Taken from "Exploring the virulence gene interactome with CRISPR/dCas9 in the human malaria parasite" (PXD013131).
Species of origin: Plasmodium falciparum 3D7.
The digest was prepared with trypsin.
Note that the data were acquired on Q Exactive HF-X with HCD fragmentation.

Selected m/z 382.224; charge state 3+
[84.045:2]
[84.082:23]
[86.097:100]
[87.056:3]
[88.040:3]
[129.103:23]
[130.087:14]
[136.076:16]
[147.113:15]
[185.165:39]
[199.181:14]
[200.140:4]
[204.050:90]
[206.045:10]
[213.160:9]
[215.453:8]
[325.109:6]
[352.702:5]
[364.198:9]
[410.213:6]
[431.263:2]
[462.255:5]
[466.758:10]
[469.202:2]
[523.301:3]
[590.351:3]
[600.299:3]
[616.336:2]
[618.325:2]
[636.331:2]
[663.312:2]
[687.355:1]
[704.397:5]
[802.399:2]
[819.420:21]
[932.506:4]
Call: VIIDNKESVK
Posterior probability: 99%
Molecular formula: C50H89N13O17
Matched intensity: 63%
Backbone bonds with an ion: 7 of 9
Protein: Eukaryotic translation initiation factor 3 subunit M (PF3D7_0418200, Q8I1Q5)
Position in protein: 88-97
Species: Plasmodium falciparum
Precursor neutral mass: 1143.650 Da
Stretches of unproven order: E7-V9
Peak labels: 86.097 [immonium L/I]; 185.165 [a2+]; 84.082 [immonium K-NH3]; 129.103 [y1-H2O+]; 819.420 [y7+]; 147.113 [y1+]; 130.087 [y1-NH3+]; 466.758 [y8++]; 213.160 [b2+]; 410.213 [y7++]; 352.702 [y6++]; 462.255 [y4+]; 704.397 [y6+]; 932.506 [y8+]; 590.351 [y5+]; 88.040 [immonium D]; 87.056 [immonium N]; 523.301 [y9++]; 84.045 [immonium E-H2O]; 802.399 [y7-NH3+]